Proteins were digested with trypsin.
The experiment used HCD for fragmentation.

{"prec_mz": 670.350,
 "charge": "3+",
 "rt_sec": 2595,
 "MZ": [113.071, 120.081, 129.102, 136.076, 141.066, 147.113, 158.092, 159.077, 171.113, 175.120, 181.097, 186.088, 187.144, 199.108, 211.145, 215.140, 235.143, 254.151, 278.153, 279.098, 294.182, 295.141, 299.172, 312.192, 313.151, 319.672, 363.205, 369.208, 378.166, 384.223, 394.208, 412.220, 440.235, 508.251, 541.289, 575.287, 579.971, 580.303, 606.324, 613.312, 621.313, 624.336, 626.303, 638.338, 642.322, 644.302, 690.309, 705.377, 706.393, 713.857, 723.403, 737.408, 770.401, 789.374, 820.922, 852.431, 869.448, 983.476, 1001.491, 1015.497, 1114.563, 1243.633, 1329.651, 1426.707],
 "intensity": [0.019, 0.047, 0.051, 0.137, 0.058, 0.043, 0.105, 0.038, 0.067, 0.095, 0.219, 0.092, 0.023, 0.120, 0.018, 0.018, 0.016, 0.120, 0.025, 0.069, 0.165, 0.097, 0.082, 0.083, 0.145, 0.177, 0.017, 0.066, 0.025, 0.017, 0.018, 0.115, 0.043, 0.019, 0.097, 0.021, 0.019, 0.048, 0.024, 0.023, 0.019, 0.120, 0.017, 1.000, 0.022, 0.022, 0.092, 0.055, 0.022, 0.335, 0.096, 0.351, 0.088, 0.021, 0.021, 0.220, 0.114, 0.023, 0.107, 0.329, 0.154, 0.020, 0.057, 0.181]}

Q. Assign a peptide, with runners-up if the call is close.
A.
#1 ASLPTLPSQVYDVPTQHR: fairly high

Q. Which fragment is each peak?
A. 175.120 y1, 440.235 y3, 541.289 y4, 638.338 y5, 319.672 y5²⁺, 737.408 y6, 852.431 y7, 1015.497 y8, 508.251 y8²⁺, 1114.563 y9, 1329.651 y11, 1426.707 y12, 713.857 y12²⁺, 770.401 y13²⁺, 820.922 y14²⁺, 869.448 y15²⁺, 579.971 y15³⁺, 159.077 b2, 158.092 y1-NH3, 621.313 y5-NH3, 141.066 b2-H2O, 254.151 b3-H2O, 171.113 internal PT-CO, 181.097 internal PT-H2O, 187.144 internal TL-CO, 199.108 internal PT, 211.145 internal LP, 215.140 internal TL, 279.098 internal YD, 294.182 internal LPT-H2O, 295.141 internal PSQ-H2O, 312.192 internal LPT, 313.151 internal PSQ, 378.166 internal VYD, 412.220 internal PSQV, 624.336 internal PTLPSQ, 690.309 internal PSQVYD, 136.076 immonium Y